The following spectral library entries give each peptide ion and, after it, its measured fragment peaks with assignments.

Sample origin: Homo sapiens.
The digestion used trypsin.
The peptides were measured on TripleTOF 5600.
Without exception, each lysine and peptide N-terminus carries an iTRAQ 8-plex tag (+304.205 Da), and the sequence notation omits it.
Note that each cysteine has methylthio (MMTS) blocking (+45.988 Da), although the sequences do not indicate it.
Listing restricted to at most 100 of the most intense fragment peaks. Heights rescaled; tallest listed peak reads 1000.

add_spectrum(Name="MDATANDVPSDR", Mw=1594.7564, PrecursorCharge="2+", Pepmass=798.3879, data=[(141.100, 36), (145.111, 30), (147.106, 20), (175.119, 132, "y1"), (201.184, 61), (219.191, 25), (221.201, 15), (273.124, 15, "y2-NH3"), (305.214, 19, "intact tag"), (317.147, 20), (399.254, 315), (408.262, 26, "a1"), (421.236, 19), (436.254, 102, "b1"), (457.215, 56), (474.233, 122, "y4"), (551.279, 145, "b2"), (552.325, 20), (573.304, 458, "y5"), (622.334, 15), (683.425, 15), (705.362, 10, "b4-H2O"), (789.884, 27, "parent-NH3++"), (807.046, 10), (833.560, 15), (873.387, 10), (908.440, 20, "b6"), (975.437, 16), (1008.406, 10), (1023.487, 111, "b7"), (1027.500, 10, "y10-H2O"), (1028.453, 10, "y10-NH3"), (1045.446, 55), (1045.503, 100, "y10"), (1046.479, 31), (1046.563, 10), (1122.531, 25, "b8"), (1122.645, 15), (1123.583, 10), (1160.513, 56, "y11"), (1161.575, 18), (1273.555, 10), (1274.600, 10), (1275.561, 10), (1291.585, 81), (1376.596, 11), (1377.645, 21), (1405.689, 10), (1421.619, 10), (1422.660, 10), (1434.658, 15), (1447.639, 22), (1453.670, 15), (1455.671, 20), (1456.723, 10), (1577.777, 50), (1595.774, 1000, "parent"), (1597.962, 24)])
Assignment confidence: 0.99

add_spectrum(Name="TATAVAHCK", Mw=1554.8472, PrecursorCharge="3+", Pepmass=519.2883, data=[(110.072, 925, "imm(H)"), (136.075, 205), (139.085, 109), (141.094, 202), (143.105, 236), (145.107, 227), (147.065, 399), (147.108, 237), (149.118, 67), (157.099, 119), (159.106, 135), (161.114, 76), (163.111, 118), (165.116, 76), (166.052, 59), (173.095, 67), (175.113, 59), (181.110, 125), (201.182, 571), (203.184, 211), (205.191, 210), (209.107, 135), (219.193, 306), (221.086, 160), (221.197, 140), (223.201, 109), (226.119, 67), (233.132, 59), (281.052, 1000), (303.189, 59), (304.215, 67), (305.209, 217), (305.212, 81, "intact tag"), (308.182, 50), (315.197, 50), (316.190, 85), (322.178, 50), (322.241, 67), (323.220, 65), (326.970, 169), (335.251, 59), (341.020, 118), (362.235, 127), (388.248, 161), (404.714, 68, "y4++"), (405.287, 50), (406.258, 168, "b1"), (410.243, 50), (415.041, 67), (419.263, 194), (420.238, 70), (434.255, 85), (435.272, 76), (447.272, 68), (451.316, 528, "y1"), (459.284, 93, "b2-H2O"), (469.270, 521), (477.296, 244, "b2"), (502.312, 59), (533.342, 45), (534.325, 91), (543.316, 50), (559.334, 50), (560.334, 381, "b3-H2O"), (577.354, 59), (578.350, 329, "b3"), (587.346, 50), (592.324, 42), (599.322, 50), (600.311, 727, "y2"), (601.351, 43), (605.346, 51), (611.376, 42), (621.367, 51), (626.332, 77), (631.370, 262, "b4-H2O"), (643.340, 76), (648.342, 42), (648.402, 51), (649.381, 563, "b4"), (737.374, 305, "y3"), (737.385, 279), (747.456, 78), (747.464, 50), (748.444, 265, "b5"), (789.419, 67), (808.364, 46), (808.423, 105, "y4"), (819.487, 458, "b6"), (820.479, 59), (820.539, 42), (875.495, 25), (889.430, 123), (894.506, 26), (898.518, 17), (900.499, 17), (907.479, 25, "y5"), (917.523, 17), (943.509, 17), (1016.610, 25)])
Assignment confidence: 0.99

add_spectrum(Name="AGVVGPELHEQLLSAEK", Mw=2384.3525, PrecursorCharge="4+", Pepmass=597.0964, data=[(102.055, 42, "imm(E)"), (110.072, 287, "imm(H)"), (129.105, 55), (130.065, 26), (131.084, 145), (136.079, 47), (139.090, 47), (141.099, 135), (143.105, 145), (145.108, 120), (147.111, 165), (149.117, 58), (155.083, 45, "internal GP"), (157.097, 43, "internal GV"), (159.079, 87), (159.108, 53), (173.093, 50, "internal AE-CO"), (183.151, 30), (186.087, 33), (201.088, 66, "internal AE"), (201.184, 453), (203.186, 210), (205.191, 100), (213.117, 27), (215.121, 28), (219.194, 293), (221.195, 120), (223.201, 105), (227.104, 48, "internal PE"), (234.129, 30), (249.099, 32, "internal HE-H2O"), (251.151, 47, "internal LH"), (256.130, 27), (258.151, 60), (267.109, 109, "internal HE"), (284.132, 88), (294.142, 27), (298.165, 33), (304.218, 27), (305.211, 162, "intact tag"), (305.214, 50), (340.189, 41, "internal PEL"), (344.172, 52), (348.261, 26, "a1"), (357.212, 27), (362.177, 50), (374.233, 55), (376.249, 318, "b1"), (377.164, 65), (380.196, 32), (392.243, 55), (395.173, 78), (397.215, 29), (405.271, 32, "a2"), (432.266, 42), (433.271, 765, "b2"), (450.318, 47), (451.314, 758, "y1"), (461.293, 42), (504.345, 241, "a3"), (506.276, 34), (508.257, 48), (508.341, 125), (531.336, 70), (532.337, 1000, "b3"), (534.270, 40), (550.330, 27), (562.343, 156, "y2-H2O"), (564.394, 35), (568.850, 27), (578.312, 46), (579.365, 94), (580.361, 339, "y2"), (606.292, 48), (631.407, 203, "b4"), (632.433, 30), (651.390, 100, "y3"), (655.871, 48), (663.305, 38), (688.427, 123, "b5"), (693.440, 27), (720.420, 27, "y4-H2O"), (734.345, 51, "internal PELHEQ"), (737.432, 32), (738.427, 249, "y4"), (749.493, 33), (768.945, 33), (791.360, 53), (854.436, 33), (904.444, 35), (914.519, 151, "b7"), (1027.615, 149, "b8"), (1097.542, 45), (1163.671, 33), (1164.673, 55, "b9"), (1293.700, 143, "b10"), (1421.770, 322, "b11"), (1534.849, 137, "b12"), (1647.917, 35, "b13"), (1716.976, 47, "b14-H2O")])
Assignment confidence: 0.99